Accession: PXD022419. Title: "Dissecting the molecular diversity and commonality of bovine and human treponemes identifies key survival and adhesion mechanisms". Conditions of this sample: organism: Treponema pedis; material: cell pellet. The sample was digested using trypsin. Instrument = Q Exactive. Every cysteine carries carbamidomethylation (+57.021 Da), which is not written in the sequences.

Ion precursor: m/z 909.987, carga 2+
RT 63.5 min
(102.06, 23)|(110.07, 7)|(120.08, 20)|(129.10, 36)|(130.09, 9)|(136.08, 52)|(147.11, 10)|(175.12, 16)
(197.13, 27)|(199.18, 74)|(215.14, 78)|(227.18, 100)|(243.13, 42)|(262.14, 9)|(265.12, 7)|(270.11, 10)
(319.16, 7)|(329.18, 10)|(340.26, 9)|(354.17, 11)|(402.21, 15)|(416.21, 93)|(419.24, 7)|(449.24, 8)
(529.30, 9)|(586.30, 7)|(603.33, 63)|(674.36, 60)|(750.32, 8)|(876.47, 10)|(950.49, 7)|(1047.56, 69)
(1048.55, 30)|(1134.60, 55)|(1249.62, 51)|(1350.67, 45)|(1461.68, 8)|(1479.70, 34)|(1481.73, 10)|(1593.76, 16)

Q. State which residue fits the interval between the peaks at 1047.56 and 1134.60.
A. The observed gap, 87.04, agrees with the residue mass of serine (S), 87.03.

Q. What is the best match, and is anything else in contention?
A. LLLETDSPYLAPSPFR
P(correct): 99%
Other candidates: none in contention

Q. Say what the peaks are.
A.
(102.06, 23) imm E|(110.07, 7) none|(120.08, 20) imm F|(129.10, 36) none|(130.09, 9) none|(136.08, 52) imm Y|(147.11, 10) none|(175.12, 16) y1
(197.13, 27) none|(199.18, 74) a2|(215.14, 78) int. LE-CO|(227.18, 100) b2|(243.13, 42) int. LE|(262.14, 9) none|(265.12, 7) none|(270.11, 10) none
(319.16, 7) none|(329.18, 10) none|(340.26, 9) b3|(354.17, 11) none|(402.21, 15) y3-NH3|(416.21, 93) none|(419.24, 7) y3|(449.24, 8) none
(529.30, 9) none|(586.30, 7) y5-NH3|(603.33, 63) y5|(674.36, 60) y6|(750.32, 8) none|(876.47, 10) none|(950.49, 7) none|(1047.56, 69) y9
(1048.55, 30) none|(1134.60, 55) y10|(1249.62, 51) y11|(1350.67, 45) y12|(1461.68, 8) none|(1479.70, 34) y13|(1481.73, 10) none|(1593.76, 16) none

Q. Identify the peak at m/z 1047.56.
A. m/z 1047.56: y9, the last 9 residues (PYLAPSPFR), charge 1+.